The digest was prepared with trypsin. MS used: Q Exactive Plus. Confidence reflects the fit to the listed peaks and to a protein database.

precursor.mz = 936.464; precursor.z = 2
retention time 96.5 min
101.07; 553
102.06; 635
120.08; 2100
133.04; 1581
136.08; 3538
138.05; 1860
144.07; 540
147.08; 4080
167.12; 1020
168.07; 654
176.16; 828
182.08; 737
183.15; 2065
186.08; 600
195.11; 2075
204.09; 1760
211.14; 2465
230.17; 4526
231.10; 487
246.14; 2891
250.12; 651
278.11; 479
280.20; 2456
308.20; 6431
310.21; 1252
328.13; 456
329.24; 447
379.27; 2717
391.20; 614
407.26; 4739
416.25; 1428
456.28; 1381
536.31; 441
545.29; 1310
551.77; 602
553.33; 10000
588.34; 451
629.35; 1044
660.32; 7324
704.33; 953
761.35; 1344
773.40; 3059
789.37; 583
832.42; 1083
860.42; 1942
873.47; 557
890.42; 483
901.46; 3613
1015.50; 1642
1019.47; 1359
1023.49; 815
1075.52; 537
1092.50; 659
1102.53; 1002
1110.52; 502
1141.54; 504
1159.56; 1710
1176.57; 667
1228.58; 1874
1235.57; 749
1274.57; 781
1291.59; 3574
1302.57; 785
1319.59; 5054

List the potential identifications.
[+229.1629]-WEDIQNSGC[+57.0215]PPLVQ
Reliability: near certain
Runners-up: none

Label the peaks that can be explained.
y_1 at 147.08, y_2 at 246.14, y_4 at 456.28, y_5 at 553.33, b_1 at 416.25, b_2 at 545.29, b_3 at 660.32, b_4 at 773.40, b_5 at 901.46, b_6 at 1015.50, b_7 at 1102.53, b_8 at 1159.56, b_9 at 1319.59, y_5-NH3 at 536.31, b_8-H2O at 1141.54, b_9-NH3 at 1302.57, a_5 at 873.47, a_9 at 1291.59, int. PP-CO at 167.12, int. PL-CO at 183.15, int. PP at 195.11, int. PL at 211.14, int. PPL at 308.20, int. PLV at 310.21, int. PPLV at 407.26, imm. Q at 101.07, imm. E at 102.06, imm. C(cam) at 133.04, intact tag at 230.17